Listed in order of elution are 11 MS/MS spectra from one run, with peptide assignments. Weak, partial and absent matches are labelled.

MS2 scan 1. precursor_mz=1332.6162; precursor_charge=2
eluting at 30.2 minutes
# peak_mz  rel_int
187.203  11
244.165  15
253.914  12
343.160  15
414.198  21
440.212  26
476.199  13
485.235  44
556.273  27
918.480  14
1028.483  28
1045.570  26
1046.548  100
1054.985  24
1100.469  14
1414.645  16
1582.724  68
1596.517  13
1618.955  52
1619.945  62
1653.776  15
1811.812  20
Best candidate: AAEAAAAPAESAAPAAGEEPS(fo)KEEGEPK
Certainty: doubtful
Interpreted peaks: [(1582.724, "y15"), (485.235, "b6"), (1028.483, "y9"), (556.273, "b7"), (1054.985, "y21²⁺"), (414.198, "b5"), (1811.812, "y18"), (1414.645, "y13"), (244.165, "y2"), (343.160, "b4"), (1653.776, "y16")]

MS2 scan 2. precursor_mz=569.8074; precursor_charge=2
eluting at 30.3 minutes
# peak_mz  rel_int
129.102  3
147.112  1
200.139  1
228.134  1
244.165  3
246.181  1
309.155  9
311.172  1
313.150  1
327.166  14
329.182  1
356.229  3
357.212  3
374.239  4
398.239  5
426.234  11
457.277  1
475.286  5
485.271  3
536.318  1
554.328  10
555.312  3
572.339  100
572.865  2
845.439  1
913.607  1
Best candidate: PSPSPTPEAKK
Certainty: doubtful
Interpreted peaks: [(572.339, "y5"), (426.234, "PEAK internal"), (554.328, "y5-H2O"), (475.286, "y4"), (555.312, "y5-NH3"), (129.102, "y1-H2O"), (147.112, "y1"), (329.182, "EAK internal"), (457.277, "y4-H2O"), (200.139, "AK internal"), (311.172, "EAK-H2O internal")]

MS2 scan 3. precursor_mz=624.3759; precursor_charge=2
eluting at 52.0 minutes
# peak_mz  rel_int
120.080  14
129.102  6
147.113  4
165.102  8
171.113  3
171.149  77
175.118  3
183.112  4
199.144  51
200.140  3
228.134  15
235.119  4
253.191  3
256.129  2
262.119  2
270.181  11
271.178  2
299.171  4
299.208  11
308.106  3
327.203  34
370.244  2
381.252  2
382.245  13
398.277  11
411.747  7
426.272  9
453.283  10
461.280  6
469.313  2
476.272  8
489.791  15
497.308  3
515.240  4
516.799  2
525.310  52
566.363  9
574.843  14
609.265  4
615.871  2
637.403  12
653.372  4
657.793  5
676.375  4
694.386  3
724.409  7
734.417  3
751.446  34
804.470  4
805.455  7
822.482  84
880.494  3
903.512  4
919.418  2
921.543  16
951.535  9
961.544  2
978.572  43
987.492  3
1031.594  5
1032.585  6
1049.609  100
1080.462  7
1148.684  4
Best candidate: none found

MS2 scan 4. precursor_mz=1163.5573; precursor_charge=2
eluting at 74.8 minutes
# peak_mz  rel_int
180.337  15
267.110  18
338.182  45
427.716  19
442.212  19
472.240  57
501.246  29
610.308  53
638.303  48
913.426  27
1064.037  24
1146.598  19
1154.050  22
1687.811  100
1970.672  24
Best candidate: SHLYHPGSPWPIGTSMSLSDR selected as M+1
Certainty: tentative
Interpreted peaks: [(1687.811, "y16"), (610.308, "a5"), (638.303, "b5"), (338.182, "b3"), (501.246, "b4"), (1154.050, "p-H2O²⁺")]

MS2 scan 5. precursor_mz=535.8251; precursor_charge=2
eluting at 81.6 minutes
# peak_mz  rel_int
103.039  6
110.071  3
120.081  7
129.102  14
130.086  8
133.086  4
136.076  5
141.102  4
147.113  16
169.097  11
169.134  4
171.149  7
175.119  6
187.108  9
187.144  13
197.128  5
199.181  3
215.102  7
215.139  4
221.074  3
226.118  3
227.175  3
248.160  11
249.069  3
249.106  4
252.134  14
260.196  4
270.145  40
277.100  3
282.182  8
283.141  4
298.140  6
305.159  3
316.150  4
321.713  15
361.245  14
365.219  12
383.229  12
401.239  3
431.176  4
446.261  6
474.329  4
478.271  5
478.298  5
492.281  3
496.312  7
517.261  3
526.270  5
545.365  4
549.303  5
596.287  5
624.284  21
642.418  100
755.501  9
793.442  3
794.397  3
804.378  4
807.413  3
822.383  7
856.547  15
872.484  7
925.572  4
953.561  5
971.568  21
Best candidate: VS(fo)TLPAITLK
Certainty: fairly confident
Interpreted peaks: [(642.418, "y6"), (971.568, "y9"), (147.113, "y1"), (856.547, "y8"), (321.713, "y6²⁺"), (129.102, "y1-H2O"), (361.245, "y3"), (187.144, "TL-CO internal"), (383.229, "TLPA internal"), (169.097, "PA internal"), (187.108, "a2"), (755.501, "y7"), (130.086, "y1-NH3"), (282.182, "LPA internal"), (215.102, "b2"), (496.312, "PAITL internal"), (298.140, "b3-H2O"), (953.561, "y9-H2O"), (197.128, "TL-H2O internal"), (141.102, "PA-CO internal"), (215.139, "TL internal"), (545.365, "y5"), (474.329, "y4"), (260.196, "y2"), (316.150, "b3"), (793.442, "b8-H2O")]

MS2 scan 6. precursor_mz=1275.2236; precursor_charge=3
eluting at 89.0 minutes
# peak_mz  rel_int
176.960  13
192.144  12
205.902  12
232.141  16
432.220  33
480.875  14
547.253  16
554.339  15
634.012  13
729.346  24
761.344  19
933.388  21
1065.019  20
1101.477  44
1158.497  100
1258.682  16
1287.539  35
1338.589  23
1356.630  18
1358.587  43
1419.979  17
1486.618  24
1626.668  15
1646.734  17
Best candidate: VGDSVDAEGPAGDSVDAEGPLGDNIQAEGPAGDS(fo)VDAEGR
Certainty: tentative
Interpreted peaks: [(1158.497, "y12"), (1101.477, "y11"), (1358.587, "y14"), (1287.539, "y13"), (432.220, "y4"), (1486.618, "y15"), (1338.589, "b15-H2O"), (933.388, "y9"), (761.344, "y7"), (232.141, "y2"), (547.253, "y5")]

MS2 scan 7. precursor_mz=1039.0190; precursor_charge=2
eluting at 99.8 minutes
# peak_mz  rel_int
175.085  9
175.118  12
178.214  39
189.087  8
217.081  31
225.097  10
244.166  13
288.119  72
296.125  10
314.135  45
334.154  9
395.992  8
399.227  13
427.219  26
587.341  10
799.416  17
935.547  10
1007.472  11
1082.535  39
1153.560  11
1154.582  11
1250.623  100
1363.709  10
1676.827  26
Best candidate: SEALPTDLPAPS(fo)APDLTEPK
Certainty: fairly confident
Interpreted peaks: [(1250.623, "y12"), (288.119, "b3"), (314.135, "PTD internal"), (1082.535, "y10"), (217.081, "b2"), (1676.827, "y16"), (427.219, "LPTD internal"), (799.416, "y7"), (244.166, "y2"), (1153.560, "y11"), (1363.709, "y13"), (296.125, "PTD-H2O internal"), (587.341, "y5"), (189.087, "a2")]

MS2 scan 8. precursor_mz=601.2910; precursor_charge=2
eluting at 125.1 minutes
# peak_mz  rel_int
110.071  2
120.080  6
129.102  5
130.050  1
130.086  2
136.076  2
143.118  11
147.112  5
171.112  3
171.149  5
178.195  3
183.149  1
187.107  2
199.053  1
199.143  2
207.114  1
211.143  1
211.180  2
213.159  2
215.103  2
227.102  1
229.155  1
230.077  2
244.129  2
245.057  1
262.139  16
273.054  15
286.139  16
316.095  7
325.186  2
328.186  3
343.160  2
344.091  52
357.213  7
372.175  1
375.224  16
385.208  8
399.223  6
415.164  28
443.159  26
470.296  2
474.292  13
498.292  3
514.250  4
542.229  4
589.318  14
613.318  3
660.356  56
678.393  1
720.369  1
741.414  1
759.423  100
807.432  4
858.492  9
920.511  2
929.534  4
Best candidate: C(pyrocam)EAVVADVLDK
Certainty: leaning
Interpreted peaks: [(759.423, "y7"), (660.356, "y6"), (344.091, "b3"), (415.164, "a4"), (443.159, "b4"), (286.139, "VAD internal"), (262.139, "y2"), (375.224, "y3"), (273.054, "b2"), (589.318, "y5"), (474.292, "y4"), (143.118, "AV-CO internal"), (858.492, "y8"), (385.208, "VVAD internal"), (316.095, "a3"), (357.213, "y3-H2O"), (399.223, "EAVV internal"), (171.149, "VV-CO internal"), (129.102, "y1-H2O"), (147.112, "y1"), (542.229, "b5"), (929.534, "y9"), (171.112, "AV internal"), (328.186, "DVL internal"), (187.107, "DV-CO internal"), (199.143, "VV internal"), (215.103, "DV internal"), (130.086, "y1-NH3"), (244.129, "y2-H2O"), (213.159, "VL internal"), (741.414, "y7-H2O"), (245.057, "a2")]

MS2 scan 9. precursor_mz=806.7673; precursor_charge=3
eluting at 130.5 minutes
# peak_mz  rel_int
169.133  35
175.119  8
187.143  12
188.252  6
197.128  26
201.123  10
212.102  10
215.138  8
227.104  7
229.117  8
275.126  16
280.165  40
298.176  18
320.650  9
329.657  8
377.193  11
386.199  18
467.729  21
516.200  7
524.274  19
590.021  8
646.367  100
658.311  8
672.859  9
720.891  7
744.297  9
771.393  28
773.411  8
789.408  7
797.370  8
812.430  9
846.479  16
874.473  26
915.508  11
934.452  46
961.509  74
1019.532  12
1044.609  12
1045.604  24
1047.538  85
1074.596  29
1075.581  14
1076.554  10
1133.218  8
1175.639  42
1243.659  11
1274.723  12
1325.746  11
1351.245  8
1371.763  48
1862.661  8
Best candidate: HHGPQTLYLPVTLS(fo)SIPVFQR
Certainty: tentative
Also possible: HHGPQTLYLPVTLSS(fo)IPVFQR (tentative)
Interpreted peaks (top candidate): [(646.367, "y5"), (1047.538, "b9"), (961.509, "y8"), (1371.763, "y12"), (934.452, "b8"), (1175.639, "y10"), (280.165, "PVT-H2O internal"), (169.133, "PV-CO internal"), (1074.596, "y9"), (771.393, "b7"), (197.128, "PV internal"), (467.729, "b8²⁺"), (524.274, "b9²⁺"), (298.176, "PVT internal"), (386.199, "b7²⁺"), (275.126, "b2"), (846.479, "y7"), (1274.723, "y11"), (187.143, "TL-CO internal"), (1243.659, "b11"), (377.193, "b7-H2O²⁺"), (201.123, "VT internal"), (320.650, "b6-H2O²⁺"), (672.859, "b12²⁺"), (229.117, "LS(fo) internal"), (175.119, "y1"), (329.657, "b6²⁺"), (215.138, "TL internal"), (658.311, "b6"), (720.891, "b13-NH3²⁺")]

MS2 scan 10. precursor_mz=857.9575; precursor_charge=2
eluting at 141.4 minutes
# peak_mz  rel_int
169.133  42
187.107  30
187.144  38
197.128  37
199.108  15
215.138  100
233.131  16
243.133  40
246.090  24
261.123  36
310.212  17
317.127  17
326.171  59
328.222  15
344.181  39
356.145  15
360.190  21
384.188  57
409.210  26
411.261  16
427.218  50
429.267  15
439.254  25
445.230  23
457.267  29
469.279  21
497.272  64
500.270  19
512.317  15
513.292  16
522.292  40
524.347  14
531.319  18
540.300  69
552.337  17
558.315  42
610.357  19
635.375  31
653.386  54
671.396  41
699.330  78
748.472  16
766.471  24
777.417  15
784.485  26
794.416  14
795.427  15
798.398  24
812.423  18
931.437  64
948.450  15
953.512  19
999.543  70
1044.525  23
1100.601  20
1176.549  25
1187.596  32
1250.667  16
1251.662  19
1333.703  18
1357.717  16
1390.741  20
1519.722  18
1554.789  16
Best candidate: TLETLLLPTANISDVD
Certainty: fairly confident
Interpreted peaks: [(215.138, "b2"), (540.300, "b5-H2O"), (931.437, "y9"), (497.272, "PTANI internal"), (326.171, "b3-H2O"), (384.188, "PTAN internal"), (653.386, "b6-H2O"), (427.218, "b4-H2O"), (558.315, "b5"), (671.396, "b6"), (344.181, "b3"), (187.144, "a2"), (197.128, "b2-H2O"), (457.267, "LETL internal"), (784.485, "b7"), (766.471, "b7-H2O"), (445.230, "b4"), (1044.525, "y10"), (310.212, "TLL-H2O internal"), (328.222, "TLL internal")]

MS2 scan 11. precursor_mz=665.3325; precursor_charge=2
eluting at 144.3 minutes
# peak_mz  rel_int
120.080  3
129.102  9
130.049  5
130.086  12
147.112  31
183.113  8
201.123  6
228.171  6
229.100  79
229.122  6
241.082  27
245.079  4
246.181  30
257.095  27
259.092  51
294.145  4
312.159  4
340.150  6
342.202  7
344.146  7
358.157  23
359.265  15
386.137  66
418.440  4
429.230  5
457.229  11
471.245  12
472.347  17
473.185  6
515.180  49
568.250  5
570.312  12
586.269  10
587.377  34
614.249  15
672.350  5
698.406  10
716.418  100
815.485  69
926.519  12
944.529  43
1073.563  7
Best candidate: C(pyrocam)LEEVEDLIVK
Certainty: leaning
Interpreted peaks: [(716.418, "y6"), (229.100, "a2"), (815.485, "y7"), (386.137, "b3"), (259.092, "EE internal"), (515.180, "b4"), (944.529, "y8"), (587.377, "y5"), (147.112, "y1"), (246.181, "y2"), (241.082, "EE-H2O internal"), (257.095, "b2"), (472.347, "y4"), (614.249, "b5"), (359.265, "y3"), (130.086, "y1-NH3"), (926.519, "y8-H2O"), (471.245, "LEEV internal"), (457.229, "VEDL internal"), (698.406, "y6-H2O"), (129.102, "y1-H2O"), (1073.563, "y9"), (344.146, "VED internal"), (342.202, "DLI internal"), (473.185, "EVED internal"), (228.171, "y2-H2O"), (245.079, "ED internal")]

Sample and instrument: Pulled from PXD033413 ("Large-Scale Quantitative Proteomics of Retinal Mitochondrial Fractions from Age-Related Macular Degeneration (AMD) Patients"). The sample was taken from Homo sapiens. Experimental condition: material: retinal pigment epithelium, organelle-enriched fraction; clinical group: no AMD (Minnesota Grading System stage 1). Protein digestion was performed with trypsin. Acquisition instrument: Orbitrap Fusion Lumos.